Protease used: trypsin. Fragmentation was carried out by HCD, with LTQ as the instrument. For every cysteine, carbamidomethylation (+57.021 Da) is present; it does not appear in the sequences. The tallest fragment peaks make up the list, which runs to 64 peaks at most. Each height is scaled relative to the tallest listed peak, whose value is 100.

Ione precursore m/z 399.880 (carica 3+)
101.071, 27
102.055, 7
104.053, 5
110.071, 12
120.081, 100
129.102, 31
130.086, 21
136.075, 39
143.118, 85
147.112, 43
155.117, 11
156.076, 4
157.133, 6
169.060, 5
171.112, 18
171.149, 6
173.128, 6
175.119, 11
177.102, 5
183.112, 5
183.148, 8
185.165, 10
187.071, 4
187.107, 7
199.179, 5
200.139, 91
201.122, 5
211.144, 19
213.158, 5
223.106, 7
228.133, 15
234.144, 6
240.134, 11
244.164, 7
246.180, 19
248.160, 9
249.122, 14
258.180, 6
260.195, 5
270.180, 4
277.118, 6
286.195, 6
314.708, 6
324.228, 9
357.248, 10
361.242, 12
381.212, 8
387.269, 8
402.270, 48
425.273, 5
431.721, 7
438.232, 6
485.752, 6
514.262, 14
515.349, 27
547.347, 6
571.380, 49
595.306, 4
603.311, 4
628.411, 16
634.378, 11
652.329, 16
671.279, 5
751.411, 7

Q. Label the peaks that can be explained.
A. 120.081 (imm(F)), 143.118 (a2), 147.112 (y1), 129.102 (y1-H2O), 101.071 (imm(Q)), 130.086 (y1-NH3), 171.112 (b2), 514.262 (y8++), 110.071 (imm(H)), 357.248 (y3), 102.055 (imm(E)), 751.411 (y6), 431.721 (y7-H2O++), 260.195 (y2)

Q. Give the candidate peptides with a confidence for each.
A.
1) GLFEEHQPLK, very high